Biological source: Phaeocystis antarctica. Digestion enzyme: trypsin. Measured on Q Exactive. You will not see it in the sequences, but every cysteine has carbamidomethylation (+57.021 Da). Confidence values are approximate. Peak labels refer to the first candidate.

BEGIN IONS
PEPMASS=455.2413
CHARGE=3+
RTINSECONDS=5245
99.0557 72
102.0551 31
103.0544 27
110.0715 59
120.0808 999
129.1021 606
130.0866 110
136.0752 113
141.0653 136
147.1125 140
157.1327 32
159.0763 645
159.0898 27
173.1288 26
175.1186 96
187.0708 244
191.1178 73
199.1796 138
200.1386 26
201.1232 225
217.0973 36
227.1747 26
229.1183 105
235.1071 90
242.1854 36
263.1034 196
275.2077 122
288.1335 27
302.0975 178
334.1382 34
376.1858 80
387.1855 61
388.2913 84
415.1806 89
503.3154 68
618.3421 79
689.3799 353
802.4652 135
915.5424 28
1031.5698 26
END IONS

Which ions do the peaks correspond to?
{"147.11": "y1", "275.21": "y2", "388.29": "y3", "503.32": "y4", "618.34": "y5", "689.38": "y6", "802.47": "y7", "915.54": "y8", "187.07": "b2", "334.14": "b3", "129.10": "y1-H2O", "130.09": "y1-NH3", "159.08": "a2", "199.18": "int. LI-CO", "201.12": "int. DL-CO", "227.17": "int. LI", "229.12": "int. DL", "235.11": "int. FD-CO", "242.19": "int. LK", "263.10": "int. FD", "302.10": "int. ADD", "376.19": "int. FDL", "415.18": "int. IADD", "120.08": "imm(F)"}

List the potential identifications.
- DAFDLIADDLKK 99%

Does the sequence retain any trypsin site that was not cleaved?
1, on the C-terminal side of K11.

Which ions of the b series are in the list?
b2 and b3.

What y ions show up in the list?
y1, y2, y3, y4, y5, y6, y7 and y8.

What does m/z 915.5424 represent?
That's y8 at m/z 915.5424, in other words the last 8 residues (LIADDLKK), charge 1+.